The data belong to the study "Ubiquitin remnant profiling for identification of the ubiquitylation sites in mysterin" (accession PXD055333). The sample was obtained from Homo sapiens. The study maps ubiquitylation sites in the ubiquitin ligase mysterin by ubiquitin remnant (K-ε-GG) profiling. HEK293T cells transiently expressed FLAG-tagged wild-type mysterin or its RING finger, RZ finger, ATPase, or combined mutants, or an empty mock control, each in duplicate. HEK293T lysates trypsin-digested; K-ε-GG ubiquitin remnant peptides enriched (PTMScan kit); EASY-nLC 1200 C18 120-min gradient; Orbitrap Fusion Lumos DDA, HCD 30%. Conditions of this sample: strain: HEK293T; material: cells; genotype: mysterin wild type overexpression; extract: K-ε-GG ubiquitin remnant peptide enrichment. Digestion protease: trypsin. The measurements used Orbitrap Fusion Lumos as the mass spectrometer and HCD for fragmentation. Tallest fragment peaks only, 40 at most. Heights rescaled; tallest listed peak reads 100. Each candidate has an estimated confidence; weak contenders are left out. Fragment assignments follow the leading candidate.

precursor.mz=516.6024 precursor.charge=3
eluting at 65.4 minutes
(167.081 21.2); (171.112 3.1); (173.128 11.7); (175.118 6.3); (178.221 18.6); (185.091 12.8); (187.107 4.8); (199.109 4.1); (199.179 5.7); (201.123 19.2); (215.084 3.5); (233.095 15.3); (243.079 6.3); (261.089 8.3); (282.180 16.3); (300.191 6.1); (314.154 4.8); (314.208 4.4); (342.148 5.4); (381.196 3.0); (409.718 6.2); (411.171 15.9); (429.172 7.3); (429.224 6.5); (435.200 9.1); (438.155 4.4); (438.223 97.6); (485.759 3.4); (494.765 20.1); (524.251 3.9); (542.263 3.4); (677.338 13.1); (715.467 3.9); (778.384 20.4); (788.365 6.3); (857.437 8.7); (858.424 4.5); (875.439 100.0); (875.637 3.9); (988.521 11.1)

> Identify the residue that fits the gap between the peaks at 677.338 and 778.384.
A difference of 101.046 is observed; it matches threonine (T), residue mass 101.048.

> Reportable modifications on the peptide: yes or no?
Yes, modified as follows: a diglycine remnant of ubiquitin on K9.

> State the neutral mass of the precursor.
(m/z − 1.00728) × 3 = 1546.785 Da.

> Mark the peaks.
| m/z | ion |
|---|---|
| 175.118 | y1 +R |
| 435.200 | y3 +ME |
| 677.338 | y4 +K[GG] |
| 778.384 | y5 +T |
| 875.439 | y6 +P |
| 438.223 | y6^2 |
| 988.521 | y7 +L |
| 494.765 | y7^2 |
| 261.089 | b2 +EM |
| 485.759 | y7-18^2 |
| 243.079 | b2-18 |
| 342.148 | b3-18 |
| 542.263 | b5-18 |
| 233.095 | a2 |
| 173.128 | int(SL-28) |
| 187.107 | int(VS) |
| 201.123 | int(SL) |
| 282.180 | int(VSL-18) |
| 300.191 | int(VSL) |
| 314.208 | int(SLL) |

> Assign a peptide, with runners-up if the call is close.
1. EMVSLLPTK[GG]MER: confident

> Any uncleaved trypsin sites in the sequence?
It has none.

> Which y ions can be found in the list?
y1, y3, y4, y5, y6 and y7.

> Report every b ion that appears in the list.
b2.